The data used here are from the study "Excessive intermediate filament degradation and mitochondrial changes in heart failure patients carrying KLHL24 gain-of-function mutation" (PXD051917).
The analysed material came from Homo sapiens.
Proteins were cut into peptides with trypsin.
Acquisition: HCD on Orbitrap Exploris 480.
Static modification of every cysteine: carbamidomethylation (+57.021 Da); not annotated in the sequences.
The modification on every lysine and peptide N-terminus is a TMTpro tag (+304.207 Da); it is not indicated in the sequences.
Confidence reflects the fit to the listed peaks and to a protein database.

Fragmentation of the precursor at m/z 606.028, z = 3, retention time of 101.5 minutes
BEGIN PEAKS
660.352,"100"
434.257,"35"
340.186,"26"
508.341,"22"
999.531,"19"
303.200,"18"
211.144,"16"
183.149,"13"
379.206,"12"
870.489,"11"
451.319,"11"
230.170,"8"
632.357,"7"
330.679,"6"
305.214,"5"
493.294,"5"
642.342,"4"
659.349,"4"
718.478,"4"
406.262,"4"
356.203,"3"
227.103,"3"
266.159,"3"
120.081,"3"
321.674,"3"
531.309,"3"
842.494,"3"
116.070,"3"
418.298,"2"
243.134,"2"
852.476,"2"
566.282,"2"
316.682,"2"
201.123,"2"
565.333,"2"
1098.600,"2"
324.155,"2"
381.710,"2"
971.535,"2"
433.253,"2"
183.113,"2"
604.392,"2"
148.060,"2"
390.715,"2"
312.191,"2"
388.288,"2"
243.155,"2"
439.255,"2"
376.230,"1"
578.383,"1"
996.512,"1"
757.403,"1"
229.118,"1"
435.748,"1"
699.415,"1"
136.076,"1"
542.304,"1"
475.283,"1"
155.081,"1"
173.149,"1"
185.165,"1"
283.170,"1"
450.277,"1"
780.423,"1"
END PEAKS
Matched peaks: 155.081: internal-PG, 183.149: internal-PL-CO, 201.123: internal-EV-CO, 211.144: internal-PL, 227.103: internal-PE, 229.118: internal-EV, 243.134: internal-LE, 303.200: y3²⁺, 305.214: tag ion, 324.155: internal-PEP, 340.186: internal-EPL, 406.262: a1, 434.257: b1, 439.255: internal-PLEV, 451.319: y1, 508.341: y2, 531.309: b2, 566.282: internal-PEPLE, 632.357: a3, 642.342: b3-H2O, 660.352: b3, 718.478: y4, 757.403: b4, 842.494: a5, 852.476: b5-H2O, 870.489: b5, 971.535: a6, 999.531: b6, 1098.600: b7
Top hit: EPEPLEVLPGK
Posterior probability: 0.99
Modifications: only the fixed ones
Elemental formula: C71[13C]14H140N14[15N]4O24
Share of listed intensity explained: 78%
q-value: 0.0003
From protein: Titin (TTN, Q8WZ42)
Order not fixed by the main ion series: none